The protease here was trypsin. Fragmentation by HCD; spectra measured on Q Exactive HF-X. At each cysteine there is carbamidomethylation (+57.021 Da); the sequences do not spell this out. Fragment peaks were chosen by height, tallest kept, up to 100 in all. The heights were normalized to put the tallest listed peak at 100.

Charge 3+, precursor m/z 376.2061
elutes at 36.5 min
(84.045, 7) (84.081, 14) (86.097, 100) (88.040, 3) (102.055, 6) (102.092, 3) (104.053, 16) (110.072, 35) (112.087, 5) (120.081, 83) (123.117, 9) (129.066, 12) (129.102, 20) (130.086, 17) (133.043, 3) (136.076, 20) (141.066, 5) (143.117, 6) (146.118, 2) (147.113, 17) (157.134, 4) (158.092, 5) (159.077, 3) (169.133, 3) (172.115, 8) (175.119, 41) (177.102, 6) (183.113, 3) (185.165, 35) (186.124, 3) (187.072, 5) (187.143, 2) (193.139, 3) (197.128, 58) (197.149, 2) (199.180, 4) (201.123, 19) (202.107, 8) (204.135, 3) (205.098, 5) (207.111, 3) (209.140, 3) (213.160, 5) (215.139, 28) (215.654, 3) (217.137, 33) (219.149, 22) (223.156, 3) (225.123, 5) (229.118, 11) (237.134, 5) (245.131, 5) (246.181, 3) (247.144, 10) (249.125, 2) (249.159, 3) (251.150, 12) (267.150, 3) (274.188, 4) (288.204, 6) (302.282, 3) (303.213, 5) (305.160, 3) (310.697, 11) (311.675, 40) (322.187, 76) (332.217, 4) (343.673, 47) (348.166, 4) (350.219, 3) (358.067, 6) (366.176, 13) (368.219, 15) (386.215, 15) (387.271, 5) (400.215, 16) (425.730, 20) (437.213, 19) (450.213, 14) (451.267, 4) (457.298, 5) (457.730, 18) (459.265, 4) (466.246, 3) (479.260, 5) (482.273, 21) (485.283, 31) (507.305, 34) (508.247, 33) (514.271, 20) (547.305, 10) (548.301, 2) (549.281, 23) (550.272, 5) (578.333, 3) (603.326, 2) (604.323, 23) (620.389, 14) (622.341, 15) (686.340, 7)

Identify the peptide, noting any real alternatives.
VLDLHVQM[+15.9949]R (confidence 99%)

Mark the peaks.
84.045 is immonium Q-NH3; 86.097 is immonium L/I; 88.040 is immonium D; 104.053 is immonium M; 110.072 is immonium H; 112.087 is immonium R-NH3; 158.092 is y1-NH3; 175.119 is y1; 185.165 is a2; 213.160 is b2; 311.675 is y5-CH4SO^2; 343.673 is y5^2; 350.219 is int. LHV; 366.176 is int. DLH; 368.219 is y6-CH4SO^2; 386.215 is y3-CH4SO; 400.215 is y6^2; 425.730 is y7-CH4SO^2; 450.213 is y3; 457.730 is y7^2; 479.260 is int. LDLH; 482.273 is y8-CH4SO^2; 485.283 is y4-CH4SO; 514.271 is y8^2; 549.281 is y4; 578.333 is b5; 622.341 is y5-CH4SO; 686.340 is y5

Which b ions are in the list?
b2 and b5.

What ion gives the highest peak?
mz=86.097; ion=immonium L/I; description=the immonium ion of leucine or isoleucine

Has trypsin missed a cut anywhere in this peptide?
No, none.

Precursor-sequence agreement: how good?
The error is 0.0 ppm relative to the theoretical m/z of 376.2061.